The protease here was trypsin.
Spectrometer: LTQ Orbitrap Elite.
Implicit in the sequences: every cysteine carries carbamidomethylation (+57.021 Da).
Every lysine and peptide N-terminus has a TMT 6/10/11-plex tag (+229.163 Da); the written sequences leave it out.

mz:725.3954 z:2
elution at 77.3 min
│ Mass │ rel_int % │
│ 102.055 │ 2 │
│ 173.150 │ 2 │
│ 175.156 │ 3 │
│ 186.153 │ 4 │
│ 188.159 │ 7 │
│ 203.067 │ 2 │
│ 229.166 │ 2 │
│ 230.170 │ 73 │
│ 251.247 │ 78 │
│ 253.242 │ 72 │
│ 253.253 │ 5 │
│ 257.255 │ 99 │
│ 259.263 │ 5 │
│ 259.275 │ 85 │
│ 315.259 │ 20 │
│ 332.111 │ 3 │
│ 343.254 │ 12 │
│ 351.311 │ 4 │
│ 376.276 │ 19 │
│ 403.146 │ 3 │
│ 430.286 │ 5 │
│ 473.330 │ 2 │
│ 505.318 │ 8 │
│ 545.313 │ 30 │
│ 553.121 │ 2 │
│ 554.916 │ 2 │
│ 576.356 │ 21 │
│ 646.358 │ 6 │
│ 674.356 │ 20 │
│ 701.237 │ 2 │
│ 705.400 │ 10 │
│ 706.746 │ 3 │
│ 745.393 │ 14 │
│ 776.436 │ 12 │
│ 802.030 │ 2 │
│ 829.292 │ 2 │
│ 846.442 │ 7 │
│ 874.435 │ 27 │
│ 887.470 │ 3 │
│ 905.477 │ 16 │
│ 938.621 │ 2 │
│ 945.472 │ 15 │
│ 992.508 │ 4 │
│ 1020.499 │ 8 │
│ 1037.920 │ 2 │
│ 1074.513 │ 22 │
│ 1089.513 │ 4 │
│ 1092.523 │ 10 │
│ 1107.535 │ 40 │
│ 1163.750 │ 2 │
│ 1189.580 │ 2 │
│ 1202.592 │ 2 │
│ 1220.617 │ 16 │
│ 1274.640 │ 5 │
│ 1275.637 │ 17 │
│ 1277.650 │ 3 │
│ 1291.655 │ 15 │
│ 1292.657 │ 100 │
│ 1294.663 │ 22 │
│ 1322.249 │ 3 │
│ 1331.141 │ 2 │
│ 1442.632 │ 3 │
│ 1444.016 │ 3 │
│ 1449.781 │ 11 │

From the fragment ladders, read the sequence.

The uncharged mass of the precursor at m/z 725.3954 (2+) is 1448.776 Da.

The y ions, taken from the C-terminus, build up from water plus a proton (19.018):
y1 376.276: +357.258 = K(+229.16)
y2 505.318: +129.042 = E
y3 576.356: +71.038 = A
y4 705.400: +129.044 = E
y5 776.436: +71.036 = A
y6 905.477: +129.041 = E
y7 1020.499: +115.022 = D
y8 1107.535: +87.036 = S
The gap from the last y ion to the whole peptide (MH+) is 342.25, which corresponds to L/I with the terminal +229.16

The b-ion series, read from the N-terminus, with a start of 1.007 (one proton):
b1 343.254: +342.247 = L/I with the terminal +229.16
b2 430.286: +87.032 = S
b3 545.313: +115.027 = D
b4 674.356: +129.043 = E
b5 745.393: +71.037 = A
b6 874.435: +129.042 = E
b7 945.472: +71.037 = A
b8 1074.513: +129.041 = E
MH+ minus water minus the last b ion: 357.26 = K(+229.16)

ISDEAEAEK is the matched peptide, and its calculated mass is 1448.776 Da. These steps cannot tell L from I.

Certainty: 0.99
Assignments: 230.170 is cleaved tag, 1107.535 is y(8), 545.313 is b(3), 874.435 is b(6), 1074.513 is b(8), 576.356 is y(3), 674.356 is b(4), 315.259 is a(1), 376.276 is y(1), 905.477 is y(6), 945.472 is b(7), 745.393 is b(5), 776.436 is y(5), 343.254 is b(1), 1449.781 is p, 705.400 is y(4), 1020.499 is y(7), 505.318 is y(2), 846.442 is a(6), 646.358 is a(4), 430.286 is b(2), 887.470 is y(6)-18, 403.146 is internal SDEA, 332.111 is internal SDE, 102.055 is imm E